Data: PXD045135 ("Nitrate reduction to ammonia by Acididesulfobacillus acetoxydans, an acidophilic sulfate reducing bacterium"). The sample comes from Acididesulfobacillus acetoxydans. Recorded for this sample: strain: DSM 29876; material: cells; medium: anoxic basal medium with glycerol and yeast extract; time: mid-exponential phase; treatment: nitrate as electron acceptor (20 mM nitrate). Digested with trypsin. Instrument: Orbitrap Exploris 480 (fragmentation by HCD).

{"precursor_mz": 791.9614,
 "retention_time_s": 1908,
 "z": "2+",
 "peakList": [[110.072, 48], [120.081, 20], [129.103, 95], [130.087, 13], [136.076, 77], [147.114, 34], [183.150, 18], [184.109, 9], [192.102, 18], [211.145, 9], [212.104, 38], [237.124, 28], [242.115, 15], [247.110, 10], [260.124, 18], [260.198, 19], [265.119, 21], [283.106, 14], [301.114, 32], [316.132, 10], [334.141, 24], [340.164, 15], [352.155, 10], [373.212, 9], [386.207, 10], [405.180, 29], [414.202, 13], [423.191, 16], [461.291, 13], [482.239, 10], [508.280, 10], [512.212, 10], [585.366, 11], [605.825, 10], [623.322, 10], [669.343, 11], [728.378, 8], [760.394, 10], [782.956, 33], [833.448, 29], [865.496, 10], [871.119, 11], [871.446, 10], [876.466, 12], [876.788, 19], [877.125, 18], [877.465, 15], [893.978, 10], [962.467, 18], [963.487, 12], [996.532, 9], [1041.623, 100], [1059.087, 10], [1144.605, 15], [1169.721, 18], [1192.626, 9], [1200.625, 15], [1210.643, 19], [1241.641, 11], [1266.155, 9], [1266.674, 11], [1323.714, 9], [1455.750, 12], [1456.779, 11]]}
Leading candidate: ENGLKPLSIEEILK - 90%
Modifications: none; Calculated mass: 1581.8978 Da; Mass error: +6.6 ppm; Share of listed intensity explained: 36%; Cleavages seen: 6 of 13; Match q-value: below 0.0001; Protein's organism: Acididesulfobacillus acetoxydans; Precursor neutral mass: 1581.908 Da; Order taken from the database: E1-G3, P6-E11
Peak identities: 147.114 y1 | 260.198 y2 | 1041.623 y9 | 1169.721 y10 | 585.366 y10^2 | 301.114 b3 | 414.202 b4 | 1210.643 b11 | 605.825 b11^2 | 1323.714 b12 | 129.103 y1-H2O | 130.087 y1-NH3 | 283.106 b3-H2O | 1192.626 b11-H2O | 386.207 a4 | 782.956 precursor-H2O^2
Probably co-isolated: YTSALPNQGDLSLHPIGTGPFMFKEWKK, charge 4, m/z 791.41; its peaks: 265.119 b2 | 352.155 b3 | 423.191 b4 | 461.291 y3 | 865.496 y6 | 1455.750 y12